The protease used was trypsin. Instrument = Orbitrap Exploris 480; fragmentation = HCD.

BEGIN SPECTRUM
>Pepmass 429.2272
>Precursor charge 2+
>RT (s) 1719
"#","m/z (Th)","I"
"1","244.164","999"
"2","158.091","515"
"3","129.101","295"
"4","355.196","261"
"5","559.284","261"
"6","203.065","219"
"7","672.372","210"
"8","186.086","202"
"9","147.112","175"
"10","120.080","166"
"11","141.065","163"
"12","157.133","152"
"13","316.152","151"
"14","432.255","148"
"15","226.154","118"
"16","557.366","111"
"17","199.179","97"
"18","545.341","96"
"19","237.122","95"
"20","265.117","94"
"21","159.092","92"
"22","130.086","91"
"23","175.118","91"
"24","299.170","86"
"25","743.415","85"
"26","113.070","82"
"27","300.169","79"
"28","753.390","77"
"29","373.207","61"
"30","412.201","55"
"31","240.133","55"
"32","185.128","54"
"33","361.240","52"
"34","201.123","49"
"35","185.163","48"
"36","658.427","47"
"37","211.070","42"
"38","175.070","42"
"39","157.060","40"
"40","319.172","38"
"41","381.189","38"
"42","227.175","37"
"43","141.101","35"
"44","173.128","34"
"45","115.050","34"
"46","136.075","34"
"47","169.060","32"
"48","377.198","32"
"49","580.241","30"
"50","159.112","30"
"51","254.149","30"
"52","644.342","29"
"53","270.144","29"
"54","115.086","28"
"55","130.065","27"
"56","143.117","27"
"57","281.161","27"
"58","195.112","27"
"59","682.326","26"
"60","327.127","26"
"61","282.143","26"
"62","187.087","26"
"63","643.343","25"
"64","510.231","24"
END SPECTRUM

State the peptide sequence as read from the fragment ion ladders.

A neutral mass of 856.440 Da follows from the precursor at m/z 429.2272 with charge 2+.

For the y series, read from the C-terminus and start from water plus a proton (19.018):
y1 147.112: +128.094 = K
y2 244.164: +97.052 = P
y3 373.207: +129.043 = E
y4 559.284: +186.077 = W
y5 672.372: +113.088 = L/I
MH+ exceeds the last y ion by 185.08, corresponding to a gap, perhaps A + N, or G + Q

The b series goes from the N-terminus, and its starting value is a proton (1.007):
b2 186.086: +185.079 = a gap, perhaps A + N, or G + Q
b3 299.170: +113.084 = L/I

What the steps support is <gap 185.079>LWEPK; they leave the rest open. L is written for L/I.

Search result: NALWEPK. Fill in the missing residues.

The gap of 185.079 is NA, calculated 185.080.
The peptide's calculated mass is 856.444 Da.

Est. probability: 99%
Ions assigned: 129.101 -> y1-H2O+; 130.086 -> y1-NH3+; 147.112 -> y1+; 157.133 -> internal-AL-CO; 158.091 -> a2+; 159.092 -> imm(W); 169.060 -> b2-NH3+; 185.128 -> internal-AL; 186.086 -> b2+; 187.087 -> b2+ M+1; 226.154 -> y2-H2O+; 244.164 -> y2+; 281.161 -> b3-H2O+; 282.143 -> b3-NH3+; 299.170 -> b3+; 300.169 -> internal-LW; 355.196 -> y3-H2O+; 373.207 -> y3+; 559.284 -> y4+; 672.372 -> y5+